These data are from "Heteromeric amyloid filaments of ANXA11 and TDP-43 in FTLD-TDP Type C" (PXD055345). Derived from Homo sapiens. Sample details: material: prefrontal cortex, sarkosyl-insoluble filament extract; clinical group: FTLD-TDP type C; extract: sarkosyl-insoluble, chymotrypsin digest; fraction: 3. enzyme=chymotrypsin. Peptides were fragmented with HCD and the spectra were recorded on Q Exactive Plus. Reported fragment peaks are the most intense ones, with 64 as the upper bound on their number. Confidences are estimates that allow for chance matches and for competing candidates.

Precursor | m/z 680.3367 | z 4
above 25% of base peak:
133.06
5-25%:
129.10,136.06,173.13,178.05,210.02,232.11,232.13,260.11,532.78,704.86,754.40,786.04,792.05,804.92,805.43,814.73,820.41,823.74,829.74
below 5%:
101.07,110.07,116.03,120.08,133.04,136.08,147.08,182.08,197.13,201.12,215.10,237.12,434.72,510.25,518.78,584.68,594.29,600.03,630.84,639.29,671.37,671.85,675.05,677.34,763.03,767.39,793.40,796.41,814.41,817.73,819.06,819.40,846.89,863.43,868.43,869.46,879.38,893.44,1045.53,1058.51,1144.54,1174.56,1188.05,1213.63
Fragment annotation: 133.06: y_1 +N; 232.13: y_2 +V; 820.41: y_21^3; 260.11: b_2 +C[Carbamidomethyl]V; 510.25: b_4 +LH; 639.29: b_5 +E; 767.39: b_6 +K; 868.43: b_7 +T; 434.72: b_7^2; 532.78: b_9^2 +PV; 704.86: b_12^2 +SEK; 754.40: b_13^2 +V; 804.92: b_14^2 +T; 763.03: b_19^3; 792.05: b_20^3 +S; 829.74: b_21^3 +L; 116.03: y_1-NH3; 215.10: y_2-NH3; 796.41: b_14-NH3^2; 133.04: a_1; 232.11: a_2; 173.13: int VT-CO; 197.13: int PV; 201.12: int VT; 110.07: imm(H); 805.43: b_14^2 iso1
Rank 1: C[Carbamidomethyl]VLHEKTPVSEKVTKC[Carbamidomethyl]C[Carbamidomethyl]TESLVN (99%)
Mods: carbamidomethylation on C1, carbamidomethylation on C16 and carbamidomethylation on C17
Formula: C113H192N32O39S3
Precursor mass error: -0.4 ppm
Backbone bonds with an ion: 13 of 22
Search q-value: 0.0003
Protein's organism: Bos taurus
Neutral mass: 2717.318 Da
Termini: one end was not made by the enzyme
Residues the ladder does not order: C1-V2, L3-H4, P8-V9, S10-K12, K15-E19